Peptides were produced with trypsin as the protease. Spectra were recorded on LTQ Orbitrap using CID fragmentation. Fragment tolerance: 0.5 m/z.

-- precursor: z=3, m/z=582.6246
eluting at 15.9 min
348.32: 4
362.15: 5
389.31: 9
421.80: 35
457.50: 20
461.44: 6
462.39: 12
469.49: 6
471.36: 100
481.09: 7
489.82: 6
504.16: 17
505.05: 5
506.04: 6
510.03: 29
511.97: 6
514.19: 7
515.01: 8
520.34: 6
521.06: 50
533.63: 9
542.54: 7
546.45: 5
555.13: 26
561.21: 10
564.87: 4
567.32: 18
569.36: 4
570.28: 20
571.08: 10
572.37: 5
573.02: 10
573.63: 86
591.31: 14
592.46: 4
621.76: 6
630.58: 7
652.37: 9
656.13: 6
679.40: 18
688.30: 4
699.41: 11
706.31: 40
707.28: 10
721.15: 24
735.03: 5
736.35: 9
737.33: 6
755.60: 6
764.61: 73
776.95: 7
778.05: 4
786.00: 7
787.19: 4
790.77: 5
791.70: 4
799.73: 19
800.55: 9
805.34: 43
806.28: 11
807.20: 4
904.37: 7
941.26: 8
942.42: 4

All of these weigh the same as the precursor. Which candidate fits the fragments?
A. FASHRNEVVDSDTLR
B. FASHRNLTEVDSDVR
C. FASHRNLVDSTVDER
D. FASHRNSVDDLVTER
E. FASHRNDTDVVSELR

A, which is FASHRNEVVDSDTLR. Matching b and y ions: 17 for A, 9 for B, 7 for C, 9 for D and 8 for E.

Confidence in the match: 0.99
Peak identities: 389.31 -> y3 | 421.80 -> b7(2+) | 462.39 -> b8-18(2+) | 471.36 -> b8(2+) | 504.16 -> y4 | 505.05 -> y4 13C | 510.03 -> y13(3+) | 521.06 -> b9(2+) | 533.63 -> y14(3+) | 591.31 -> y5 | 592.46 -> y5 13C | 621.76 -> b11(2+) | 652.37 -> y11(2+) | 679.40 -> b12(2+) | 688.30 -> y6-18 | 706.31 -> y6 | 707.28 -> y6 13C | 721.15 -> y12(2+) or b13-18(2+) | 764.61 -> y13(2+) | 799.73 -> y14(2+) | 805.34 -> y7 | 806.28 -> y7 13C | 904.37 -> y8